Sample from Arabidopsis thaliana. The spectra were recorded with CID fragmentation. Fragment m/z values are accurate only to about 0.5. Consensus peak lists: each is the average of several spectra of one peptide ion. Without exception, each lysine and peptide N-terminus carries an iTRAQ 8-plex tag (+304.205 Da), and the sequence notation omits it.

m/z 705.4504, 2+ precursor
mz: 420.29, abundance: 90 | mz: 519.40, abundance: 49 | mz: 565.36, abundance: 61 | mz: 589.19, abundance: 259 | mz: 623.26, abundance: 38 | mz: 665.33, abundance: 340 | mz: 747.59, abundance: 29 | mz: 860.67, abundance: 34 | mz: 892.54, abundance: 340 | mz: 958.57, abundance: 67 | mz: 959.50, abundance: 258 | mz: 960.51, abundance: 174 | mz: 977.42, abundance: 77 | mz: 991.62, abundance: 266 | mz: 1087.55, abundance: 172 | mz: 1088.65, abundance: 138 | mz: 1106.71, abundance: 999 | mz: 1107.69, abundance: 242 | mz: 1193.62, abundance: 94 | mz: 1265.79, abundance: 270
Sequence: NVNITLK
Match confidence: 0.98
Molecular formula: C49[13C]14H112N16[15N]2O17 | Matched intensity: 34% | Backbone bonds with an ion: 4 of 6 | Source protein: Lipoxygenase 2, chloroplastic (LOX2, P38418) | Residues whose order the peaks leave open: N3-I4, T5-L6
Marked peaks: 665.33 is y3 | 892.54 is y5 | 959.50 is b6 | 960.51 is b6 M+1 | 991.62 is y6